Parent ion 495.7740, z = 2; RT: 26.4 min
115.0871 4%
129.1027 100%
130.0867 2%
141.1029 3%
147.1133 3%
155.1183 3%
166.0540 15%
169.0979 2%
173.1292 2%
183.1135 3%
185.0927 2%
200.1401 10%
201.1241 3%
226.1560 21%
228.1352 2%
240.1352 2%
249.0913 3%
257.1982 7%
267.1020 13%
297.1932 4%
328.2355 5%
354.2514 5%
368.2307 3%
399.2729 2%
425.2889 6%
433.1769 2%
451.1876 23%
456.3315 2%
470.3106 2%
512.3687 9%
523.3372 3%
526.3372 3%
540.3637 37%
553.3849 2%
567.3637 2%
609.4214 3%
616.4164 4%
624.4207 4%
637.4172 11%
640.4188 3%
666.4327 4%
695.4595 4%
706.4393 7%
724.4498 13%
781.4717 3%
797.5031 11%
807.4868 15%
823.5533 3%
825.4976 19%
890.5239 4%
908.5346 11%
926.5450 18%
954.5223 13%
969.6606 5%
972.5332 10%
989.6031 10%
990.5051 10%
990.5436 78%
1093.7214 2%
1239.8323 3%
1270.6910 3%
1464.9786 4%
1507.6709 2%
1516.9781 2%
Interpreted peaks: 166.0540 y(1) | 267.1020 y(2) | 451.1876 y(4) | 540.3637 b(5) | 637.4172 b(6) | 724.4498 b(7) | 825.4976 b(8) | 249.0913 y(2)-H2O | 433.1769 y(4)-H2O | 523.3372 b(5)-NH3 | 706.4393 b(7)-H2O | 807.4868 b(8)-H2O | 512.3687 a(5) | 609.4214 a(6) | 797.5031 a(8) | 990.5436 precursor
Proposed peptide: KRVGVPSTM(ox)
Confidence: 99%
Elemental formula: C41H75N13O13S; Cleavages seen: 4 of 8; Organism: Homo sapiens; Order not fixed by the main ion series: K1-V5

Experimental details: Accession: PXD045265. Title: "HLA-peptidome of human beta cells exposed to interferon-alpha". The biological material was derived from Homo sapiens. The sample: strain: ECN90 beta-cell line; material: pancreatic beta cells; treatment: interferon-alpha; fraction: even HPLC fractions pool. The peptides were measured without protease digestion. Run on Q Exactive HF.